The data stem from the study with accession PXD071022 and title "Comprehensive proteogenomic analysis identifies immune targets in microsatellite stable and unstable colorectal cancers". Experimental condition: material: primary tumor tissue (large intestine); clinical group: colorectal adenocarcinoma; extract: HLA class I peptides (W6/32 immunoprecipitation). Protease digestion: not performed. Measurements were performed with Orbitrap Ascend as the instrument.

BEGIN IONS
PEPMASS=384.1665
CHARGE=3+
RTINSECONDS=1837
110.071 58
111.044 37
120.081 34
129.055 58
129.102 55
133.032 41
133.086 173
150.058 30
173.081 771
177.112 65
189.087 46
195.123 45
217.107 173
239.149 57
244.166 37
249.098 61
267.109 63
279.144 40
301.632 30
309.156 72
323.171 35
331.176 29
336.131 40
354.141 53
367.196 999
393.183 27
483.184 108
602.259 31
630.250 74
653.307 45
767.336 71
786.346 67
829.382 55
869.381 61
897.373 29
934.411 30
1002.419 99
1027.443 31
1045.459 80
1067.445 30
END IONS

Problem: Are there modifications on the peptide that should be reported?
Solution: No, there is none to report.

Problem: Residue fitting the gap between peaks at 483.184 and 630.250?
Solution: Between the peaks lies a gap of 147.066, matching phenylalanine (F), for which the residue mass is 147.068.

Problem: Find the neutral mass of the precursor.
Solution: 1149.478 Da, from (m/z − 1.00728) × 3.

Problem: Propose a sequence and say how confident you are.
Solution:
1. SEHEFKENM | very strong, 99%

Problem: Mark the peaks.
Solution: imm(H) 110.071, imm(F) 120.081, y1 150.058, a2 189.087, b3-H2O 336.131, b3 354.141, b4 483.184, a5 602.259, b5 630.250, b7-H2O 869.381, y7 934.411

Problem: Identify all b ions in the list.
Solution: b3, b4 and b5.

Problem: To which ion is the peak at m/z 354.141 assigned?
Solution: For m/z 354.141, the assignment is b3: the first 3 residues (SEH), charge 1+.